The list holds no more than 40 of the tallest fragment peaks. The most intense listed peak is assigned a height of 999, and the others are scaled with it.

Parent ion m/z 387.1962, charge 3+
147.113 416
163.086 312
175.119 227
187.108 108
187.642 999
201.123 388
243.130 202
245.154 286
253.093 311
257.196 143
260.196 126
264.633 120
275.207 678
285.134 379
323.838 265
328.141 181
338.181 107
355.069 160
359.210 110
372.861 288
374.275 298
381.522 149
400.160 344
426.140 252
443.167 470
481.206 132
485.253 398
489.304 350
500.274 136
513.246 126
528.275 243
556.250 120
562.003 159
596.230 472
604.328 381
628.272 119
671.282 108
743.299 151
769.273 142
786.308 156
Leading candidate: [Carbamyl]-FHDIDDVKK (confident)
Mods: carbamylation on the N-terminus
Error: -0.1 ppm
Explained intensity: 60%
Backbone bonds with an ion: 8 of 8
From protein: Inorganic pyrophosphatase 2, mitochondrial (PPA2, Q9H2U2)
Protein's organism: Homo sapiens
Measured neutral mass: 1158.567 Da
Residues the ladder does not order: none
Assignments:
y1 147.11
y2 275.21
y3 374.28
y3^2 187.64
y4 489.30
y4^2 245.15
y5 604.33
y6^2 359.21
y8^2 485.25
y8^3 323.84
b2 328.14
b3 443.17
b4 556.25
b5 671.28
b6 786.31
y2-18 257.20
a1 163.09
parent-17^3 381.52
int(HD) 253.09
int(HDID) 481.21

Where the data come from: Organism: Homo sapiens. Experimental condition: strain: NB4; material: cells; medium: RPMI-1640; method: label-free nanoLC-MS/MS, Q Exactive, Top10 HCD. The digest was prepared with trypsin. Fragmentation technique: HCD.